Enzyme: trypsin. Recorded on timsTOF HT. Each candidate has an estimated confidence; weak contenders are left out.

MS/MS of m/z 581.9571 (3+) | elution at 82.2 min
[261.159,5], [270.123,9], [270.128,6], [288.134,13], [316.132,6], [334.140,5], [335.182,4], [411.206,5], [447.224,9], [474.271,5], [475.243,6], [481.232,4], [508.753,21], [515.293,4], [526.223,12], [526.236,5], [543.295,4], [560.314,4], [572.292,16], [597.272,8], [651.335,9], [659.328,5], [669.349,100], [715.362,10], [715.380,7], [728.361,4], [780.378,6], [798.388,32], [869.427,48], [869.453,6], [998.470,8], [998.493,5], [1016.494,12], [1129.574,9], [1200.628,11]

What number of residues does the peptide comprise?
14 amino acid residues.

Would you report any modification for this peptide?
No, nothing to report.

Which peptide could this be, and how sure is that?
EWIDALFAEPPHYR (confidence 99%)

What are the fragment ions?
261.16 [int(LF)], 288.13 [a2], 316.13 [b2], 335.18 [y5(2+)], 411.21 [b3-H2O], 447.22 [int(DALF)], 475.24 [y3], 508.75 [y8(2+)], 526.24 [b4-H2O], 572.29 [y4], 597.27 [b5-H2O], 669.35 [y5], 728.36 [b6], 780.38 [y6-H2O], 798.39 [y6], 869.43 [y7], 998.49 [y8-H2O], 1016.49 [y8], 1129.57 [y9], 1200.63 [y10]

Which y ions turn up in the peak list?
y3, y4, y5, y6, y7, y8, y9 and y10.